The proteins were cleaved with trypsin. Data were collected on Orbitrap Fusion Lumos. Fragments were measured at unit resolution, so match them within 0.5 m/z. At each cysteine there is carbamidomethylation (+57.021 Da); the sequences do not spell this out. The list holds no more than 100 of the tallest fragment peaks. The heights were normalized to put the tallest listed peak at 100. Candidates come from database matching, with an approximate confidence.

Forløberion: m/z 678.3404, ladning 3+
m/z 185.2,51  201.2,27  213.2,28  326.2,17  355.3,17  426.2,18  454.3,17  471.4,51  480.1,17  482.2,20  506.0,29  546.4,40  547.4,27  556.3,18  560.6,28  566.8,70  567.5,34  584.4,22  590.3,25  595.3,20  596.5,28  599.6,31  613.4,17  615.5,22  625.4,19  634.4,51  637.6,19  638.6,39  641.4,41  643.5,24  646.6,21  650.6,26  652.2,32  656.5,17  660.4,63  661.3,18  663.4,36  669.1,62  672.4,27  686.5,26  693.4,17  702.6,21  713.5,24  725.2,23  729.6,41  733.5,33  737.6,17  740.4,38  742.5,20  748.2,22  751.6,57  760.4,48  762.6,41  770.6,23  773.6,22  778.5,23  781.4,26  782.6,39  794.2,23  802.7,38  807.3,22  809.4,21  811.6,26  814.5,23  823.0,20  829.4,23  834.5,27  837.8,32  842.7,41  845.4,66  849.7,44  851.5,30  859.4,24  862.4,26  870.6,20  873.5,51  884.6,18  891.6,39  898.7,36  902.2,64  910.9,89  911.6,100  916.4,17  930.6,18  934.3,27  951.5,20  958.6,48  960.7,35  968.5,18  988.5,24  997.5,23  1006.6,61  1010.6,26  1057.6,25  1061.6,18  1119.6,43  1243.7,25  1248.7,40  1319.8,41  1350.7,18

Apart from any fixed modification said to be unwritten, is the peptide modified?
Nope.

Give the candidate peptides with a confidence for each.
  LVEENEAEIDEKYPNLK, probability 0.99

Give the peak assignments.
y4 = 471.4, y5 = 634.4, y6 = 762.6, y7 = 891.6, y8 = 1006.6, y9 = 1119.6, y9^2 = 560.6, y10 = 1248.7, y11 = 1319.8, y11^2 = 660.4, y12^2 = 725.2, y15^2 = 910.9, y16^2 = 960.7, b2 = 213.2, a2 = 185.2, parent-18^3 = 672.4

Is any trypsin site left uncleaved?
Cleavage did not occur after K12; the total is 1.

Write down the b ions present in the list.
b2.